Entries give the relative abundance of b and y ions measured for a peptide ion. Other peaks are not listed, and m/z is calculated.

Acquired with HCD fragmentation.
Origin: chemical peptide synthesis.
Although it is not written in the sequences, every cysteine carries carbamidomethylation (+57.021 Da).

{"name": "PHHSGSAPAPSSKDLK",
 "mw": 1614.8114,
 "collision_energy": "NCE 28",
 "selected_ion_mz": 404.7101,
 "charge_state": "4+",
 "ions": [[147.1128,59,"y1"],[260.1969,71,"y2"],[337.6539,100,"b7 2+"],[372.1779,28,"b3"],[386.1803,50,"b8 2+"],[387.7214,76,"y7 2+"],[421.6988,71,"b9 2+"],[471.7664,52,"y9 2+"],[674.3005,34,"b7"],[677.3828,54,"y6"],[774.4356,85,"y7"]]}

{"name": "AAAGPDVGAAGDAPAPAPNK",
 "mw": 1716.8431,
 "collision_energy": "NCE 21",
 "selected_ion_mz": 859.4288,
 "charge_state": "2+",
 "ions": [[143.0815,2,"b2"],[147.1128,2,"y1"],[214.1186,2,"b3"],[261.1557,1,"y2"],[271.1401,8,"b4"],[358.2085,44,"y3"],[368.1928,2,"b5"],[429.2456,3,"y4"],[483.2198,12,"b6"],[526.2984,42,"y5"],[582.2882,71,"b7"],[597.3355,2,"y6"],[618.3226,1,"y14 2+"],[639.3097,14,"b8"],[694.3882,30,"y7"],[710.3468,20,"b9"],[724.3624,60,"y16 2+"],[752.8732,72,"y17 2+"],[765.4254,20,"y8"],[781.3839,24,"b10"],[788.3917,77,"y18 2+"],[823.9103,6,"y19 2+"],[838.4053,4,"b11"],[880.4523,8,"y9"],[937.4738,42,"y10"],[953.4323,10,"b12"],[1008.5109,34,"y11"],[1024.4694,15,"b13"],[1079.5480,16,"y12"],[1136.5695,100,"y13"],[1192.5593,17,"b15"],[1235.6378,11,"y14"],[1350.6648,3,"y15"],[1360.6492,19,"b17"],[1447.7175,8,"y16"],[1504.7390,3,"y17"],[1571.7449,1,"b19"],[1575.7761,1,"y18"]]}

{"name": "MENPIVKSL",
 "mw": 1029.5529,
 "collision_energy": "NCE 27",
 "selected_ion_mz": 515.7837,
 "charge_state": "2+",
 "ions": [[132.1019,6,"y1"],[219.1339,16,"y2"],[261.0904,92,"b2"],[280.1943,1,"y5 2+"],[328.7207,25,"y6 2+"],[347.2289,44,"y3"],[375.1333,44,"b3"],[385.7422,26,"y7 2+"],[446.2973,25,"y4"],[450.2635,3,"y8 2+"],[472.1860,5,"b4"],[559.3813,9,"y5"],[585.2701,8,"b5"],[656.4341,100,"y6"],[684.3385,9,"b6"],[770.4771,51,"y7"],[812.4335,1,"b7"],[899.5197,18,"y8"]]}

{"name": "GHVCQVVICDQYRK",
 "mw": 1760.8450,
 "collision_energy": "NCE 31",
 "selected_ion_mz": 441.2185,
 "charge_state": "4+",
 "ions": [[147.1128,41,"y1"],[195.0876,39,"b2"],[291.6263,10,"b5 2+"],[294.1561,49,"b3"],[303.2139,4,"y2"],[435.2003,68,"y6 2+"],[454.1867,28,"b4"],[466.2773,5,"y3"],[491.7424,84,"y7 2+"],[541.2766,65,"y8 2+"],[582.2453,52,"b5"],[590.8108,6,"y9 2+"],[594.3358,27,"y4"],[681.3137,19,"b6"],[709.3628,49,"y5"],[869.3934,100,"y6"],[982.4775,15,"y7"]]}

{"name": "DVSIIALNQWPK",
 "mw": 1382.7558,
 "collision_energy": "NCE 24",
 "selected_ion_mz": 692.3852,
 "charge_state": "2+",
 "ions": [[147.1128,41,"y1"],[215.1026,50,"b2"],[244.1656,82,"y2"],[302.1347,54,"b3"],[415.2187,70,"b4"],[430.2449,37,"y3"],[528.3028,31,"b5"],[558.3035,19,"y4"],[585.3375,24,"y10 2+"],[599.3399,28,"b6"],[672.3464,71,"y5"],[785.4304,91,"y6"],[856.4676,100,"y7"],[969.5516,100,"y8"],[1169.6677,29,"y10"]]}

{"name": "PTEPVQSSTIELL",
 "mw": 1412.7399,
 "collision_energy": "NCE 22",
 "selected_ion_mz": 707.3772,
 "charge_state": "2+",
 "ions": [[132.1019,10,"y1"],[245.1860,66,"y2"],[328.1503,11,"b3"],[374.2286,11,"y3"],[524.2715,21,"b5"],[652.3301,43,"b6"],[739.3621,10,"b7"],[762.4244,5,"y7"],[826.3941,14,"b8"],[890.4829,4,"y8"],[927.4418,12,"b9"],[1040.5259,19,"b10"],[1169.5685,100,"b11"]]}

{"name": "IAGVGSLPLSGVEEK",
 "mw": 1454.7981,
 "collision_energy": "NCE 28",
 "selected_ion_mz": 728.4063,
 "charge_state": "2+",
 "ions": [[147.1128,2,"y1"],[185.1284,18,"b2"],[242.1499,37,"b3"],[276.1554,3,"y2"],[341.2183,12,"b4"],[398.2398,3,"b5"],[405.1980,5,"y3"],[429.7320,4,"y8 2+"],[485.2718,8,"b6"],[486.2740,3,"y9 2+"],[504.2664,1,"y4"],[558.3008,1,"y11 2+"],[561.2878,6,"y5"],[598.3559,6,"b7"],[607.8350,1,"y12 2+"],[636.3457,3,"y13 2+"],[648.3199,10,"y6"],[671.8643,2,"y14 2+"],[695.4086,1,"b8"],[761.4039,3,"y7"],[808.4927,1,"b9"],[858.4567,100,"y8"],[895.5247,1,"b10"],[971.5408,12,"y9"],[1051.6146,1,"b12"],[1058.5729,12,"y10"],[1115.5942,54,"y11"],[1214.6627,3,"y12"],[1271.6842,11,"y13"],[1342.7213,3,"y14"]]}